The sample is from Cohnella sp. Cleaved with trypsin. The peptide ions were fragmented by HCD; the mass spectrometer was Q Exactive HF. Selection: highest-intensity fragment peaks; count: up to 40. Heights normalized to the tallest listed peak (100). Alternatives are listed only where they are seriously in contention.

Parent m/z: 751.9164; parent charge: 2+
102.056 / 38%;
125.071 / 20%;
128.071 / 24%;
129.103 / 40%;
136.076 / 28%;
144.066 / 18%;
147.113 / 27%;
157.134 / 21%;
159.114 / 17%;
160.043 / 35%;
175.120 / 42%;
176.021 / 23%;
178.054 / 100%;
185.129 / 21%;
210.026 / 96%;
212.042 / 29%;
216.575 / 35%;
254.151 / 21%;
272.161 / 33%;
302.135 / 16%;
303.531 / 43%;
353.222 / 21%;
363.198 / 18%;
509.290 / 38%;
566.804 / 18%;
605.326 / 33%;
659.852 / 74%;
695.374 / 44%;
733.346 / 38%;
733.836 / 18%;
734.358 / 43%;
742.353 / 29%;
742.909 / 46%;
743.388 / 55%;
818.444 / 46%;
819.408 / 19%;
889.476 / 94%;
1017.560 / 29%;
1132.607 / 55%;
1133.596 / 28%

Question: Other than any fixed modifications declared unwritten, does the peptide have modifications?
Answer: No modifications to list.

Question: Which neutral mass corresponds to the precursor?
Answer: Neutral mass = 2 × (m/z − 1.00728) = 1501.818 Da.

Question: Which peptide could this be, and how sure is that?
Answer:
#1 LASVDKANVLETSR, probability 0.99

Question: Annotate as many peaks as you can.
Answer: immonium E (102.06), a2 (157.13), y1 (175.12), b2 (185.13), b3-H2O (254.15), b3 (272.16), SVD internal (302.14), b4-H2O (353.22), y3 (363.20), y9++ (509.29), y10++ (566.80), y5 (605.33), y12++ (659.85), y13++ (695.37), parent-H2O++ (742.91), y7 (818.44), y8 (889.48), y9 (1017.56), y10 (1132.61)

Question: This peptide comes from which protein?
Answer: 3-isopropylmalate dehydrogenase (leuB, A0A3D9IXH6, Cohnella phaseoli), residues 200 to 213; it is shared, with other genes numbering 1.

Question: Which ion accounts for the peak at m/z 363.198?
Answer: The annotation at m/z 363.198 is y3, which stands for the last 3 residues (TSR), charge 1+.

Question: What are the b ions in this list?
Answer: b2 and b3.